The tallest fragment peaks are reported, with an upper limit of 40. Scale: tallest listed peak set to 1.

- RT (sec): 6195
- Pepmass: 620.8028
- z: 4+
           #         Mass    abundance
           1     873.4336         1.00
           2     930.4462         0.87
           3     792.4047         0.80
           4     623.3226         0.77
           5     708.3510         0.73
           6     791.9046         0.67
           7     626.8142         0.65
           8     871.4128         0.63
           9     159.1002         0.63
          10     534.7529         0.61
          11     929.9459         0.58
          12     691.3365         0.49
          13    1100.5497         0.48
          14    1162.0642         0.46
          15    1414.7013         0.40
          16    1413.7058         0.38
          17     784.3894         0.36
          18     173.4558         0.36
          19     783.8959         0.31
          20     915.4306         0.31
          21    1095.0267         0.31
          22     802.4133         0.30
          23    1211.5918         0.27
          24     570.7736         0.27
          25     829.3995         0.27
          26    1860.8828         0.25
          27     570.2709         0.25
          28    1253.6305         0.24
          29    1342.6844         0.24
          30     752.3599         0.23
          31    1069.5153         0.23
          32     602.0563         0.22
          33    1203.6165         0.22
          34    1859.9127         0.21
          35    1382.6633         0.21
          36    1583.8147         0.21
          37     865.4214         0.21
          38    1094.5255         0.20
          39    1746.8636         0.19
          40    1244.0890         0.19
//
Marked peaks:
930.4462  z15(2+) isotope
623.3226  c5
626.8142  z10(2+)
159.1002  z1
534.7529  z8(2+)
929.9459  z15(2+)
691.3365  z11(2+)
1100.5497  c9
1162.0642  c19(2+)
1414.7013  c12 isotope
1413.7058  c12
783.8959  z13(2+)
915.4306  c7
1095.0267  z18(2+) isotope
570.7736  z9(2+) isotope
570.2709  z9(2+)
1253.6305  z10+H
1342.6844  c11
752.3599  c6
1069.5153  z8+H
865.4214  z14(2+)
1094.5255  z18(2+)
Best candidate: IYTPMEYKGELASYDM[Oxidation]QLRR
Posterior probability: 90%
Lower-ranked matches: none in contention
PTMs: oxidation on M16
Formula: C109H170N28O34S2
Calculated monoisotopic mass: 2479.1876 Da
Mass error: -2.2 ppm
Explained intensity: 56%
Bond coverage: 9 of 19
From protein: Isocitrate dehydrogenase [NAD] subunit, mitochondrial (Idh3b, Q91VA7)
Position in protein: 114-133
Organism: Mus musculus
Order not fixed by the main ion series: I1-Y2, T3-M5, K8-G9, S13-R19

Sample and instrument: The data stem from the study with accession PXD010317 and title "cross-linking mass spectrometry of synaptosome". Source species: Mus musculus. Conditions of this sample: run type: fraction series; strain: C57BL/6; material: hippocampus; extract: synaptosome fraction; treatment: DSSO cross-linking; fraction: SCX fraction 18. The digest was prepared with trypsin. Spectra were recorded on LTQ Orbitrap Elite using ETD fragmentation.